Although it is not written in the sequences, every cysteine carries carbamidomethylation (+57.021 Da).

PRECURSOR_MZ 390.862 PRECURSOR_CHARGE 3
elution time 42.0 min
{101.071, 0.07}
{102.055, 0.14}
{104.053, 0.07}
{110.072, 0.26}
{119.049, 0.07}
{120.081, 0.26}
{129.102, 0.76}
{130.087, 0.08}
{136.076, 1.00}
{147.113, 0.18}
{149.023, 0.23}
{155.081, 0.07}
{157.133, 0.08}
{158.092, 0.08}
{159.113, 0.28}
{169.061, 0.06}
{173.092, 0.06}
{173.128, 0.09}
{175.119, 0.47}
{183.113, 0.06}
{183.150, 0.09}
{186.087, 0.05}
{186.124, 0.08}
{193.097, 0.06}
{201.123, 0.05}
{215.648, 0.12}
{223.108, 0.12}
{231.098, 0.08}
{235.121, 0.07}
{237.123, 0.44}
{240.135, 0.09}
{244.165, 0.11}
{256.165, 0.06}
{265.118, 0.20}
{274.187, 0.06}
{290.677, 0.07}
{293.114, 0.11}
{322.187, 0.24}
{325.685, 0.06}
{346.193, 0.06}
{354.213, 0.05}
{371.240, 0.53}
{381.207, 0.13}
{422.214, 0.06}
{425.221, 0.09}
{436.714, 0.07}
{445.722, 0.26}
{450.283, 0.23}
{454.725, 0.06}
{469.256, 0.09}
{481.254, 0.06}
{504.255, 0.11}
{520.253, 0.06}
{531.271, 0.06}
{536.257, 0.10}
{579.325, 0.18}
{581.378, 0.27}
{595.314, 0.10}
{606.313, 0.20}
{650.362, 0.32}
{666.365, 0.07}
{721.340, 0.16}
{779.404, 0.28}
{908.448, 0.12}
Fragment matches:
y1+ 175.119
y2+ 322.187
y3+ 469.256
y4+ 606.313
y5+ 721.340
y6++ 425.221
y8++ 504.255
y1-NH3+ 158.092
a2+ 223.108
immonium H 110.072
immonium F 120.081
immonium Y 136.076
Proposed peptide: YSAKDHFFR, 0.99
Modified residues: none; Monoisotopic mass: 1169.5618 Da; Explained intensity: 30%; Cleavages seen: 7 of 8; Order not fixed by the main ion series: S2-A3

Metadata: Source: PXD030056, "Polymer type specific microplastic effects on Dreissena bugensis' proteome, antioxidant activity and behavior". The sample was sourced from Dreissena rostriformis bugensis. Conditions of this sample: material: digestive gland. Proteins were proteolysed with trypsin. For these measurements the instrument was Q Exactive HF-X.